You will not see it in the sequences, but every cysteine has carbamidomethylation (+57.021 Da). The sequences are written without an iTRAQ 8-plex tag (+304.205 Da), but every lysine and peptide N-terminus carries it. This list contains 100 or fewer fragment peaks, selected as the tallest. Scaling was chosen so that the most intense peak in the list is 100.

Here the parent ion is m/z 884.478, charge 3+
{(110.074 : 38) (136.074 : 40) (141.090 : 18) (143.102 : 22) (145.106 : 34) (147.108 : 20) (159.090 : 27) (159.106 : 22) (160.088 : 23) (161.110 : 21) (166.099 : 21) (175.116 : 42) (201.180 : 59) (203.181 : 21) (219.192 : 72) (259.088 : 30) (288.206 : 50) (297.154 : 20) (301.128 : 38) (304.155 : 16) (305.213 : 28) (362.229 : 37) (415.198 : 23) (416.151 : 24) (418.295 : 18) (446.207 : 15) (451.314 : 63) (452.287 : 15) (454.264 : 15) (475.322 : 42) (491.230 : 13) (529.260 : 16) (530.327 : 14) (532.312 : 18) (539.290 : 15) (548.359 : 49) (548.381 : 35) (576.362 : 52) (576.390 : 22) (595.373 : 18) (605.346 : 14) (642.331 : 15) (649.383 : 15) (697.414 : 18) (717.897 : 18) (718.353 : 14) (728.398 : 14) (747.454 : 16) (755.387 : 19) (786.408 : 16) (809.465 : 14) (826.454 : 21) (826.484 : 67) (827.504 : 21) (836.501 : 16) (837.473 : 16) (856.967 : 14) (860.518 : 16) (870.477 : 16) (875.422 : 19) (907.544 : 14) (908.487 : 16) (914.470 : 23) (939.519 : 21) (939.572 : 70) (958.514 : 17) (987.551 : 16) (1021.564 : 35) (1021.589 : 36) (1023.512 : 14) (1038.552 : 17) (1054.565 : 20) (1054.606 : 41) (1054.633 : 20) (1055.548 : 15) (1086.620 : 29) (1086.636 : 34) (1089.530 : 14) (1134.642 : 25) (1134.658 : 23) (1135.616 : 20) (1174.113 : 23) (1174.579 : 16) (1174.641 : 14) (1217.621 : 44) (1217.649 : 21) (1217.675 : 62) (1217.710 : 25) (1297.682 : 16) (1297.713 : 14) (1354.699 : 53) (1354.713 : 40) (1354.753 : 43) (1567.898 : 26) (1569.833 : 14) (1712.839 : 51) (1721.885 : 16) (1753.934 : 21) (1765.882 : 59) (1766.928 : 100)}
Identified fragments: 110.07: immonium H; 136.07: immonium Y; 175.12: y1; 288.21: y2; 297.15: int PQA; 305.21: cleaved tag; 362.23: b1; 446.21: int PYAN; 475.32: b2; 530.33: y4; 548.38: a3; 576.36: b3; 717.90: b10^2+; 809.47: y7-NH3; 826.48: y7; 908.49: y15^2+; 939.57: y8; 1021.56: b7; 1038.55: y17^2+; 1054.61: y9; 1134.64: b8; 1174.11: b18-NH3^2+; 1217.65: y10; 1297.71: b9; 1354.71: y11; 1712.84: b12
Best hit: GITPYANLYHYDLPQALELR (very high, 99%)
Calculated mass: 2650.4062 Da; Backbone bonds with an ion: 14 of 19; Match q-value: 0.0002; Protein: Beta-glucosidase (Ahy_B05g075276, A0A444Z0X0); Residues: 155-174; Protein's organism: Arachis hypogaea; Observed mass: 2650.412 Da; Order not fixed by the main ion series: P4-Y5, A6-N7, P14-A16, L17-E18

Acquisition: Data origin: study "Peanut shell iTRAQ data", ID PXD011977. The biological material was derived from Arachis hypogaea. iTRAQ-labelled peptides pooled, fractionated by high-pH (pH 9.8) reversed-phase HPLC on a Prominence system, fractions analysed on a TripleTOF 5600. Experimental condition: run type: fraction series; material: shell; extract: high-pH reversed-phase peptide fraction; itraq channels: mixed treatment conditions. Peptides were produced with trypsin as the protease. Instrument: TripleTOF 5600.